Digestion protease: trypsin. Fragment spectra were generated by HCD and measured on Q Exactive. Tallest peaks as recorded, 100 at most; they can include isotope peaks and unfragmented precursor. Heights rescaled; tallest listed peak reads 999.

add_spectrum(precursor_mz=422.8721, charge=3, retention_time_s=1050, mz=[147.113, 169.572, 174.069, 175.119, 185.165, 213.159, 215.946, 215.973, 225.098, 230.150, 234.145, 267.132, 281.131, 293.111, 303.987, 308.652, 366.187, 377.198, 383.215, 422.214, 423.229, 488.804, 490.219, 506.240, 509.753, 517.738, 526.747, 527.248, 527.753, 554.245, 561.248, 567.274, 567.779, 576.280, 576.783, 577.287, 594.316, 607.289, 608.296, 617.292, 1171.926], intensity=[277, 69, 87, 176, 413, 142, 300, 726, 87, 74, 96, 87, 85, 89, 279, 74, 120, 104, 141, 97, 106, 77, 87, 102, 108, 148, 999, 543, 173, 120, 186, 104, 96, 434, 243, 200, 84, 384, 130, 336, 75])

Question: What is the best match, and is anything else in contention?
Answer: SHHQAVTEAMR
Confidence: 0.99
Runners-up: none in contention

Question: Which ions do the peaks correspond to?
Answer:
- y1, 175.12
- b2, 225.10
- b5(2+), 281.13
- y3, 377.20
- b4, 490.22
- y4, 506.24
- b5, 561.25
- y5, 607.29
- y5 iso1, 608.30

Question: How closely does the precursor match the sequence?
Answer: Compared with the calculated m/z (422.8718), the error amounts to +0.8 ppm.

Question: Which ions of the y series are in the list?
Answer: y1, y3, y4 and y5.

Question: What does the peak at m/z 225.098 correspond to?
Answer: The ion b2 accounts for m/z 225.098: the first 2 residues (SH), charge 1+.

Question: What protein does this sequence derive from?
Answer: Myosin IG (MYO1G, A0A3Q1LLG5), residues 246 to 256.